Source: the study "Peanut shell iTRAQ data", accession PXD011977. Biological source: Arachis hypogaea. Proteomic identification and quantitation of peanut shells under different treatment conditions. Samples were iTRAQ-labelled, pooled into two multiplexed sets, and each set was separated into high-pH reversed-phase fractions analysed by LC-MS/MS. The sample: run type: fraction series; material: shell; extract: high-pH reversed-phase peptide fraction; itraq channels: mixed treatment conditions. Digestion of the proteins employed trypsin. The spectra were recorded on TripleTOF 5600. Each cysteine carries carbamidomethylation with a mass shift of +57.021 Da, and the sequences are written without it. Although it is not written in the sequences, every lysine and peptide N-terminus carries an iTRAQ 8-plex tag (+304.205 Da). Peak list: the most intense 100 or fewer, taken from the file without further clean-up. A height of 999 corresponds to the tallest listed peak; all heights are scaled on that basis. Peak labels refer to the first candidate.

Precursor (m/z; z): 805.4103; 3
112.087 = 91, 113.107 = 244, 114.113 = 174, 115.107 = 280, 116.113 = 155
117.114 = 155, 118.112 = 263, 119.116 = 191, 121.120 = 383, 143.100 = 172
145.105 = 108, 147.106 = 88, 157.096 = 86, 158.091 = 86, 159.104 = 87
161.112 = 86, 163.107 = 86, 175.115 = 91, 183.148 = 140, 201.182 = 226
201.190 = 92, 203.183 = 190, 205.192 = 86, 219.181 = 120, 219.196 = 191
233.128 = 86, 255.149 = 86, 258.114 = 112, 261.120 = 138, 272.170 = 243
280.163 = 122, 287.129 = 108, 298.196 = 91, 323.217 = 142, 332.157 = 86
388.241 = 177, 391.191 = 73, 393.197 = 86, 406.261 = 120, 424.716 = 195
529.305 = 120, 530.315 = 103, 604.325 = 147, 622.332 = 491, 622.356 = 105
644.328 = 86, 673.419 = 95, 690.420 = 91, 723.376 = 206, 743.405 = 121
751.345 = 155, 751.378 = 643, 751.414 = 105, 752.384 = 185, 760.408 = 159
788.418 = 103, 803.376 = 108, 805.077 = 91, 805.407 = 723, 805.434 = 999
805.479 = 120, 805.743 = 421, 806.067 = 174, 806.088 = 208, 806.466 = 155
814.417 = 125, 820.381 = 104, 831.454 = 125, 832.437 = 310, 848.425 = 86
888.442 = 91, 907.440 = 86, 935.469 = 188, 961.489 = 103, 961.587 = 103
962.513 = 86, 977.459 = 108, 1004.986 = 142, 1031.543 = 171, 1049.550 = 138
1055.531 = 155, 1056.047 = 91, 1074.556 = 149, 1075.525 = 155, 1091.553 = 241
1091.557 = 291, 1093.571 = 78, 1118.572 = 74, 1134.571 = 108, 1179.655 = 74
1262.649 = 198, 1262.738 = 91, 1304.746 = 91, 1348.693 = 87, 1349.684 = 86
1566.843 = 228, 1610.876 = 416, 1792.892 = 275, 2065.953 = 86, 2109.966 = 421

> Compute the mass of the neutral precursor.
That works out to 2413.209 Da: (m/z − 1.00728) × 3.

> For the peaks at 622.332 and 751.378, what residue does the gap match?
The gap equals 129.046 and corresponds to glutamate (E), which has a residue mass of 129.043.

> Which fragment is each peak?
272.170 y2, 760.408 y7, 831.454 y8, 1091.557 y10, 832.437 y16^2, 1792.892 y17, 1004.986 y19^2, 406.261 b1, 622.332 b3, 751.378 b4, 848.425 b5, 158.091 y1-NH3, 255.149 y2-NH3, 814.417 y8-NH3, 1074.556 y10-NH3, 888.442 y17-NH3^2, 604.325 b3-H2O, 805.407 precursor^3, 112.087 immonium R-NH3, 113.107 reporter, 114.113 reporter, 115.107 reporter, 116.113 reporter, 117.114 reporter, 118.112 reporter, 119.116 reporter, 121.120 reporter, 752.384 b4 iso1, 805.743 precursor^3 iso1

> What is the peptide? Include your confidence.
1) TTDEPLSSTSPYASSTGRPR - very strong

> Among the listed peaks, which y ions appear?
y2, y7, y8, y10, y16, y17 and y19.

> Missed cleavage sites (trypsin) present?
No missed sites.